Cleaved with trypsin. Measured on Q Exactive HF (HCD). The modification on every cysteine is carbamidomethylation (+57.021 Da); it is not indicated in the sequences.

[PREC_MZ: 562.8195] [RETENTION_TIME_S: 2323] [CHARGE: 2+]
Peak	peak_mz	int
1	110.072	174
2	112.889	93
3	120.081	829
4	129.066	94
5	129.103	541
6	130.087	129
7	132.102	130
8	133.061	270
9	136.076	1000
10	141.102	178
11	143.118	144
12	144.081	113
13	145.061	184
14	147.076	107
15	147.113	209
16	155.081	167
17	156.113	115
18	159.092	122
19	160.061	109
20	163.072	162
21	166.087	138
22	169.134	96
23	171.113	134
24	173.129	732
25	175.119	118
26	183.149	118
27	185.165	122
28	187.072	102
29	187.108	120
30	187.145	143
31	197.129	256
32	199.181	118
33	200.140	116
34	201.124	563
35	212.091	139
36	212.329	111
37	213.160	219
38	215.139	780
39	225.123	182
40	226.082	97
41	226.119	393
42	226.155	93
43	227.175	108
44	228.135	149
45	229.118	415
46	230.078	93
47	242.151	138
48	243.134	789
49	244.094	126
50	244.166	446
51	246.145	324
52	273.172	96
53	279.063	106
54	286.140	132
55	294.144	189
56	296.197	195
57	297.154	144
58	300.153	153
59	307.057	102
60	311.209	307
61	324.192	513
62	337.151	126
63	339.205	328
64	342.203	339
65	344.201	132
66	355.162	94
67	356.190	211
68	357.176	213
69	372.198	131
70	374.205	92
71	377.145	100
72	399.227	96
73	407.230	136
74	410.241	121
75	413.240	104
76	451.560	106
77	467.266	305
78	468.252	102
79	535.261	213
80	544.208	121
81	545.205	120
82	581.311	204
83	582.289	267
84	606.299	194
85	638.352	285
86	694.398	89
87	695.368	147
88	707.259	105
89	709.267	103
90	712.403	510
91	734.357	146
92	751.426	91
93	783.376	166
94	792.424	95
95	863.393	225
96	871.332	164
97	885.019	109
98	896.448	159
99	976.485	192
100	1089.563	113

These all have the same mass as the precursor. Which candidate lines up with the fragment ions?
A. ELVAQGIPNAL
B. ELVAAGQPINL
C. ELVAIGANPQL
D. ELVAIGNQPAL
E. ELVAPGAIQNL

Chosen: E (ELVAPGAIQNL).

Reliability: confident
Marked peaks: y1 at 132.102, a2 at 215.139, b2-H2O at 225.123, internal APG at 226.119, y2-H2O at 228.135, y2-NH3 at 229.118, internal GAI at 242.151, b2 at 243.134, y2 at 246.145, internal APGA at 297.154, b3-H2O at 324.192, internal PGAI at 339.205, b3 at 342.203, y3-NH3 at 357.176, y3 at 374.205, b4 at 413.240, internal PGAIQ at 467.266, b7 at 638.352, y7-NH3 at 695.368, y7 at 712.403